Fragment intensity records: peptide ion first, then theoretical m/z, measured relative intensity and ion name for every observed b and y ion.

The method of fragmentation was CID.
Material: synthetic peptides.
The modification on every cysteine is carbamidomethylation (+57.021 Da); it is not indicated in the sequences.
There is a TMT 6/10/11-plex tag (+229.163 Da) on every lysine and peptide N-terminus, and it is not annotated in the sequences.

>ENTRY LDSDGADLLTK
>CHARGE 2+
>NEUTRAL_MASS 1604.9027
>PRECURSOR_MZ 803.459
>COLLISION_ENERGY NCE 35
1263.663 | 150 [y10]; 1230.641 | 50 [b10]; 1148.636 | 420 [y9]; 1129.594 | 190 [b9]; 1061.604 | 60 [y8];
1016.510 | 160 [b8]; 946.577 | 829 [y7]; 903.426 | 869 [b7]; 889.556 | 40 [y6]; 818.518 | 90 [y5];
788.399 | 100 [b6]; 717.362 | 90 [b5]; 703.492 | 869 [y4]; 660.340 | 999 [b4]; 590.407 | 160 [y3];
545.313 | 70 [b3]; 477.323 | 250 [y2]; 458.281 | 559 [b2]; 376.276 | 180 [y1]; 343.254 | 100 [b1]
//

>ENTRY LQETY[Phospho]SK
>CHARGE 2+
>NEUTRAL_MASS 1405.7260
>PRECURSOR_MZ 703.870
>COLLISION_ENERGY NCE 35
1064.486 | 380 [y6]; 1031.465 | 260 [b6]; 944.433 | 170 [b5]; 936.428 | 60 [y5]; 807.385 | 739 [y4];
706.337 | 20 [y3]; 600.355 | 759 [b3]; 532.747 | 30 [y6^2]; 471.313 | 639 [b2]; 468.717 | 30 [y5^2];
463.308 | 260 [y2]; 404.196 | 30 [y4^2]; 376.276 | 769 [y1]; 343.254 | 999 [b1]
//

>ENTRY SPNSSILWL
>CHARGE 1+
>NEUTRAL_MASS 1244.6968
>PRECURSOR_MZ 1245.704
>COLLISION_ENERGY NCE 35
1114.609 | 729 [b8]; 929.509 | 160 [y8]; 928.530 | 999 [b7]; 815.446 | 579 [b6]; 702.362 | 310 [b5];
615.330 | 70 [b4]; 528.298 | 30 [b3]
//

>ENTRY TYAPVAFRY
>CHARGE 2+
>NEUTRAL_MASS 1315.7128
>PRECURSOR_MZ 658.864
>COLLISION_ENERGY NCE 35
986.509 | 480 [y8]; 979.545 | 220 [b7]; 832.477 | 619 [b6]; 823.446 | 360 [y7]; 761.440 | 480 [b5];
752.409 | 589 [y6]; 662.371 | 40 [b4]; 568.327 | 999 [b8^2]; 565.318 | 749 [b3]; 556.288 | 90 [y4];
494.281 | 310 [b2]; 493.758 | 20 [y8^2]; 485.251 | 40 [y3]; 376.708 | 20 [y6^2]; 338.182 | 30 [y2];
331.218 | 290 [b1]; 278.648 | 20 [y4^2]
//

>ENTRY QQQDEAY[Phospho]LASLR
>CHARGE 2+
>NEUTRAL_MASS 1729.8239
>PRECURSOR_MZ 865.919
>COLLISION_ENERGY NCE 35
1556.719 | 70 [b11]; 1373.610 | 20 [y11]; 1356.603 | 370 [b9]; 1285.566 | 130 [b8]; 1172.482 | 150 [b7];
1117.493 | 190 [y9]; 1002.466 | 80 [y8]; 929.453 | 180 [b6]; 873.423 | 130 [y7]; 858.415 | 300 [b5];
802.386 | 170 [y6]; 729.373 | 999 [b4]; 687.308 | 20 [y11^2]; 614.346 | 150 [b3]; 559.356 | 70 [y5];
486.287 | 170 [b2]; 446.272 | 60 [y4]; 375.235 | 90 [y3]; 358.229 | 290 [b1]; 288.203 | 30 [y2]
//

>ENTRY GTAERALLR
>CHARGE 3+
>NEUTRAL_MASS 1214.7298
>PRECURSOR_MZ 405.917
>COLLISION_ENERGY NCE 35
929.553 | 10 [y8]; 928.541 | 10 [b7]; 628.425 | 10 [y5]; 588.319 | 380 [b4]; 521.316 | 999 [b8^2];
472.324 | 490 [y4]; 464.774 | 549 [b7^2]; 459.276 | 300 [b3]; 408.232 | 10 [b6^2]; 401.287 | 130 [y3];
388.239 | 110 [b2]; 372.714 | 440 [b5^2]; 314.716 | 609 [y5^2]; 288.203 | 160 [y2]; 287.192 | 20 [b1];
201.147 | 20 [y3^2]; 175.119 | 310 [y1]
//

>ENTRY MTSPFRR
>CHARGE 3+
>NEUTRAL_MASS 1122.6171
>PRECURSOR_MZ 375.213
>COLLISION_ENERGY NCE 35
793.412 | 90 [b5]; 763.421 | 20 [y6]; 646.343 | 10 [b4]; 575.341 | 100 [y4]; 549.290 | 599 [b3];
478.288 | 90 [y3]; 475.260 | 779 [b6^2]; 462.258 | 569 [b2]; 382.214 | 90 [y6^2]; 361.211 | 999 [b1];
331.690 | 120 [y5^2]; 331.220 | 60 [y2]; 288.174 | 420 [y4^2]; 239.648 | 20 [y3^2]; 175.119 | 490 [y1];
166.114 | 10 [y2^2]
//

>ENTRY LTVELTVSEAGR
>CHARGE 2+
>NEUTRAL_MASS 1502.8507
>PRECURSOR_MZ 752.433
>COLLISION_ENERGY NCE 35
1329.746 | 120 [b11]; 1272.725 | 80 [b10]; 1201.688 | 290 [b9]; 1161.611 | 999 [y11]; 1072.645 | 130 [b8];
1060.563 | 390 [y10]; 985.613 | 160 [b7]; 961.495 | 519 [y9]; 886.545 | 320 [b6]; 832.452 | 559 [y8];
785.497 | 420 [b5]; 719.368 | 509 [y7]; 672.413 | 699 [b4]; 618.321 | 160 [y6]; 581.309 | 10 [y11^2];
543.370 | 270 [b3]; 530.785 | 20 [y10^2]; 519.252 | 180 [y5]; 444.302 | 310 [b2]; 432.220 | 50 [y4];
416.730 | 60 [y8^2]; 360.188 | 10 [y7^2]; 343.254 | 470 [b1]; 303.178 | 450 [y3]
//

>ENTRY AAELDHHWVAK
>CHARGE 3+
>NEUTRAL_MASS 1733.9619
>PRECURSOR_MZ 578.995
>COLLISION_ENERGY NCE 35
1003.516 | 10 [b7]; 869.519 | 40 [y5]; 866.457 | 529 [b6]; 732.461 | 999 [y4]; 729.398 | 999 [b5];
717.888 | 20 [y10^2]; 680.354 | 70 [b10^2]; 644.835 | 400 [b9^2]; 617.848 | 80 [y8^2]; 614.371 | 40 [b4];
595.301 | 230 [b8^2]; 561.306 | 40 [y7^2]; 546.381 | 919 [y3]; 503.793 | 969 [y6^2]; 502.262 | 809 [b7^2];
501.287 | 130 [b3]; 447.313 | 589 [y2]; 435.263 | 440 [y5^2]; 433.732 | 130 [b6^2]; 376.276 | 150 [y1];
372.244 | 10 [b2]; 366.734 | 10 [y4^2]; 301.207 | 20 [b1]
//